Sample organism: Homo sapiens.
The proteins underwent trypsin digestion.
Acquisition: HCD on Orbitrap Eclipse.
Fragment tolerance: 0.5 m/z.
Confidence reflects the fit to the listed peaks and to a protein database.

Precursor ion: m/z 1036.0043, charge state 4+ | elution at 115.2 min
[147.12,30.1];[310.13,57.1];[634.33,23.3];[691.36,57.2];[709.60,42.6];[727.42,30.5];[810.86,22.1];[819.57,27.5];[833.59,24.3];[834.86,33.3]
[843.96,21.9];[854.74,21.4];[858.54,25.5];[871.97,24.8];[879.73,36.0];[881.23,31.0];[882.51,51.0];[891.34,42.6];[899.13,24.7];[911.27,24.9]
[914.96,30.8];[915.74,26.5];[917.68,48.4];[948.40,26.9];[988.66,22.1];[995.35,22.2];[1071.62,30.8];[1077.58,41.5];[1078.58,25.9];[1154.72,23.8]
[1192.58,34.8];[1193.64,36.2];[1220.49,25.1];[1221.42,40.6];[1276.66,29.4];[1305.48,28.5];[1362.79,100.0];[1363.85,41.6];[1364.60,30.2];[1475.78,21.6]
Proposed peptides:
* IADISQVYTQNAEMRPLGC(+57.02)C(+57.02)MILIGIDEEQGPQVYK picked at isotope +1: medium
* IADISQVYTQNAEMR(+0.98)PLGC(+57.02)C(+57.02)MILIGIDEEQGPQVYK: very low
Protein's organism: Homo sapiens
Precursor neutral mass: 4139.988 Da (M+1 peak)
Assigned peaks for the first candidate: 147.12 y1 | 310.13 y2 | 634.33 y5 | 691.36 y6 | 819.57 y7 | 948.40 y8 | 1077.58 y9 | 1192.58 y10 | 1305.48 y11 | 1362.79 y12 | 1475.78 y13 | 727.42 b7 | 1154.72 b20(2+) | 1220.49 b21(2+) | 1276.66 b22(2+) or a12 | 1078.58 y9 13C | 1363.85 y12 13C